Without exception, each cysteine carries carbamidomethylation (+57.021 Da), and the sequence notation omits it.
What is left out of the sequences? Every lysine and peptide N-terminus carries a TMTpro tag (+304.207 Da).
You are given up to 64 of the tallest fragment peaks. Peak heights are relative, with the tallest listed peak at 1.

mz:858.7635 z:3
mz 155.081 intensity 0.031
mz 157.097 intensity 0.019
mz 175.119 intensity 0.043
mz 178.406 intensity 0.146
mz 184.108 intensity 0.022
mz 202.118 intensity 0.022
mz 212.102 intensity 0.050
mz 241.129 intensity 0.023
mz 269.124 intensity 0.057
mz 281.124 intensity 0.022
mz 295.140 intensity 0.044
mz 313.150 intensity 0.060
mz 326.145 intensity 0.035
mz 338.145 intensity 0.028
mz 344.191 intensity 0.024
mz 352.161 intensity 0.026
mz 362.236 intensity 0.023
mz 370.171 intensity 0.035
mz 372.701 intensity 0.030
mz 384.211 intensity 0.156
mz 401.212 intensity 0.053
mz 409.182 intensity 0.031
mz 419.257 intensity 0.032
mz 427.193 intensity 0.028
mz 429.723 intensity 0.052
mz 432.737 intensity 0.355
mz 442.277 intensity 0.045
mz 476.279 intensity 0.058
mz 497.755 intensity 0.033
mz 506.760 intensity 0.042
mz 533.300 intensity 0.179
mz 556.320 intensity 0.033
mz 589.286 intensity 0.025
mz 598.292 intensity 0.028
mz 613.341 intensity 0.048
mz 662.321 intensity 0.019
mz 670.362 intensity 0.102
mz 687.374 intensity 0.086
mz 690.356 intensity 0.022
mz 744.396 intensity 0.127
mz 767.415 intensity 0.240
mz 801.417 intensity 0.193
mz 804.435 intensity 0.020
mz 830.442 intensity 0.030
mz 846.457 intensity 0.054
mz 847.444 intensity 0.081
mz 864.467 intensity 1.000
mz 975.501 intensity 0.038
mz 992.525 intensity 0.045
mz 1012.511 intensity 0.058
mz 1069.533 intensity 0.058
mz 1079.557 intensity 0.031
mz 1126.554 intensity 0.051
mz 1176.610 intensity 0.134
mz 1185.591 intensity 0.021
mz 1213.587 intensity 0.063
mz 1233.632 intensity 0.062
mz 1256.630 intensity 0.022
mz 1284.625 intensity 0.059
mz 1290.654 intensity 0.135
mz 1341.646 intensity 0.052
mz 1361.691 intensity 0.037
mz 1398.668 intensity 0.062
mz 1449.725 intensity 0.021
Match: GGGGPGGGGPGGGSAGGPSQPPGGGGPGIR
Estimated confidence: confident, 99%
Could also be: none
Modified residues: only the fixed ones
Chemical formula: C100[13C]7H169N35[15N]2O37
Calculated mass: 2573.2656 Da
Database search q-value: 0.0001
Source protein: Far upstream element-binding protein 2 (KHSRP, Q92945)
Protein positions: 41-70
Precursor neutral mass: 2573.269 Da
Order not shown by the fragments: P5-G6, G9-G11, P27-I29
Fragment matches:
mz,ion
155.081,internal-GP
175.119,y1
212.102,internal-GGP
269.124,internal-GGGP
295.140,internal-PSQ-H2O
313.150,internal-PSQ
326.145,internal-PGGGG
362.236,b1
370.171,internal-GPSQ
384.211,y9++
419.257,b2
427.193,internal-PGGGSA
432.737,y10++
442.277,y4
476.279,b3
533.300,b4
556.320,y6
613.341,y7
670.362,y8
687.374,b6
744.396,b7
767.415,y9
801.417,b8
847.444,y10-NH3
864.467,y10
975.501,y11-NH3
992.525,y11
1012.511,b11
1069.533,b12
1079.557,y12
1126.554,b13
1176.610,y13
1185.591,a14
1213.587,b14
1233.632,y14
1256.630,a15
1284.625,b15
1290.654,y15
1341.646,b16
1361.691,y16
1398.668,b17

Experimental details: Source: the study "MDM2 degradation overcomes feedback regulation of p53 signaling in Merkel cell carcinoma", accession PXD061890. Taxon: Homo sapiens. The sample was digested using trypsin. Acquisition details: instrument Orbitrap Fusion Lumos, fragmentation HCD.